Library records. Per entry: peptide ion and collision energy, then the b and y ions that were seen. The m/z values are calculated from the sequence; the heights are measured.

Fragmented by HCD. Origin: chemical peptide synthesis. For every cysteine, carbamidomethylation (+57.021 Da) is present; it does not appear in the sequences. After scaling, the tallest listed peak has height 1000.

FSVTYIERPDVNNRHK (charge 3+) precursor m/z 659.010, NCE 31
'147.113','110' y1
'235.108','250' b2
'284.172','30' y2
'384.217','20' y6 2+
'435.224','40' b4
'568.308','110' y9 2+
'632.829','140' y10 2+
'689.371','310' y11 2+
'767.427','120' y6
'770.903','560' y12 2+
'821.426','1000' y13 2+
'870.961','450' y14 2+
'914.477','410' y15 2+
'914.958','440' b15 2+
'979.507','70' y8

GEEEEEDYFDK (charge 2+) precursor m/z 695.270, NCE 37
'147.113','355' y1
'187.071','1000' b2
'262.140','844' y2
'316.114','144' b3
'409.208','722' y3
'445.157','22' b4
'572.271','433' y4
'687.298','233' y5
'816.341','178' y6
'945.384','144' y7
'1074.426','78' y8
'1203.469','44' y9

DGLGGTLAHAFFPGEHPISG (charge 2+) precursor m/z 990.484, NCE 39
'163.071','170' y2
'173.056','80' b2
'276.155','210' y3
'286.140','310' b3
'343.161','130' b4
'373.208','1000' y4
'400.183','60' b5
'501.230','230' b6
'510.267','290' y5
'544.264','40' y10 2+
'614.314','160' b7
'648.312','40' y12 2+
'685.352','280' b8
'696.331','50' y7
'793.384','900' y8
'804.384','290' b16 2+
'822.410','850' b9
'893.448','900' b10
'940.452','180' y9
'1040.516','680' b11
'1087.521','140' y10
'1158.558','120' y11
'1187.584','480' b12
'1295.617','110' y12
'1341.659','50' b14
'1366.654','50' y13
'1470.701','120' b15